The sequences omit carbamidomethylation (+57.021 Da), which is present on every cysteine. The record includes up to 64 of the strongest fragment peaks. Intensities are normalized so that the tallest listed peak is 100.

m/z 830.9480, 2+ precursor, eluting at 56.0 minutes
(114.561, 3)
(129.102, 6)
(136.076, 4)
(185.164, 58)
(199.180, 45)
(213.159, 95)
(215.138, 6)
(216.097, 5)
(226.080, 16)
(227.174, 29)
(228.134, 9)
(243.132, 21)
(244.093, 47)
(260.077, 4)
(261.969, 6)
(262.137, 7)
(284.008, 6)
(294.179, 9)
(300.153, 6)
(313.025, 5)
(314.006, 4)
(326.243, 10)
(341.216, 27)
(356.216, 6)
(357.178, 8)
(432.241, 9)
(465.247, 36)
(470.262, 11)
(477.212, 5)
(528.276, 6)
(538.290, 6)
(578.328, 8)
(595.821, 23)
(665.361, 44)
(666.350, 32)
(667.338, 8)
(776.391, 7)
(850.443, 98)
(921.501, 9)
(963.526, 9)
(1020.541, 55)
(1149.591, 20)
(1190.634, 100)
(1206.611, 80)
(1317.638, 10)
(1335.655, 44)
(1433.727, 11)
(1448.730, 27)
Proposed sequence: VLLEGEGLGQSLGNFK [very high]
PTMs: none; Precursor error: -1.0 ppm; Matched intensity: 74%; Bond coverage: 11 of 15; Observed mass: 1659.881 Da; Residues whose order the peaks leave open: V1-L2, G9-Q10, G13-N14, F15-K16
Assignments: y2 (294.179), y4 (465.247), y5 (578.328), y6 (665.361), y8 (850.443), y9 (963.526), y10 (1020.541), y11 (1149.591), y12 (1206.611), y13 (1335.655), y14 (1448.730), b2 (213.159), b3 (326.243), y1-H2O (129.102), y7-NH3 (776.391), y13-H2O (1317.638), a2 (185.164), int(LL-CO) (199.180), int(LE-CO) (215.138), int(QS) (216.097), int(GEG-H2O) (226.080), int(LL) (227.174), int(GLG) (228.134), int(LE) (243.132), int(GEG) (244.093), int(LEG) (300.153), int(LLE) (356.216), int(GEGL) (357.178)

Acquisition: In terms of species, the sample is from Homo sapiens. Precursors were fragmented using HCD.